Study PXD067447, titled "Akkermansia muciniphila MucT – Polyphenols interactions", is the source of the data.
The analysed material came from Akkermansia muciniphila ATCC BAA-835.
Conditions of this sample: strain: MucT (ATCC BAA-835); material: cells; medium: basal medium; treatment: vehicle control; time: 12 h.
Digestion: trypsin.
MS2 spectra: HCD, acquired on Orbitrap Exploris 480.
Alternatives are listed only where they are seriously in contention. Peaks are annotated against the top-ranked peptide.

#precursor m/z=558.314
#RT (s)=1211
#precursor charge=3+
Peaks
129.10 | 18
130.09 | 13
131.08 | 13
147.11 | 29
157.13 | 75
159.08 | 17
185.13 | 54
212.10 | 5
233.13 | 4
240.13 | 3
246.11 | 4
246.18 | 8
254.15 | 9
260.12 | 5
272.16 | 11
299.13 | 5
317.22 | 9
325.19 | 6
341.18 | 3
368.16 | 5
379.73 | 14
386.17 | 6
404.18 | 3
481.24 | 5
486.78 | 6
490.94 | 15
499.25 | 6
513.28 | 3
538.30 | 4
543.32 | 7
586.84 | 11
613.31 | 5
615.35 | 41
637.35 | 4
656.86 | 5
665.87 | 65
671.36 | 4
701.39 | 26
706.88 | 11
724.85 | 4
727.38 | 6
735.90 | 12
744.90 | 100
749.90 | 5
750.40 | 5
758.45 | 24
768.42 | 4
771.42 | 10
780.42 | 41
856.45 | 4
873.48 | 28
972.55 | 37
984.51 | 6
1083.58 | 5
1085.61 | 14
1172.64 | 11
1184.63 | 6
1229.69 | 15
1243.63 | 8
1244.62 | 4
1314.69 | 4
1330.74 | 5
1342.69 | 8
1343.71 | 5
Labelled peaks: [(147.11, "y1+ +K"), (246.18, "y2+ +V"), (317.22, "y3+ +A"), (758.45, "y7+"), (379.73, "y7++"), (873.48, "y8+ +D"), (972.55, "y9+ +V"), (486.78, "y9++"), (543.32, "y10++ +I"), (586.84, "y11++ +S"), (1229.69, "y12+ +G"), (615.35, "y12++"), (1330.74, "y13+ +T"), (665.87, "y13++"), (744.90, "y15++ +SA"), (780.42, "y16++ +A"), (185.13, "b2+ +LA"), (272.16, "b3+ +S"), (701.39, "b8+"), (129.10, "y1-H2O+"), (130.09, "y1-NH3+"), (856.45, "y8-NH3+"), (656.86, "y13-H2O++"), (735.90, "y15-H2O++"), (771.42, "y16-H2O++"), (254.15, "b3-H2O+"), (325.19, "b4-H2O+"), (157.13, "a2+"), (131.08, "int AS-CO"), (159.08, "int AS"), (246.11, "int TGS"), (260.12, "int SAT")]
Sequences that fit:
#1 LASATGSIVDGRVEAVK	near certain
Modified residues: none; Monoisotopic mass: 1671.9155 Da; Explained intensity: 79%; Bonds covered: 13 of 16; Precursor neutral mass: 1671.920 Da; Residues the ladder does not order: G11-E14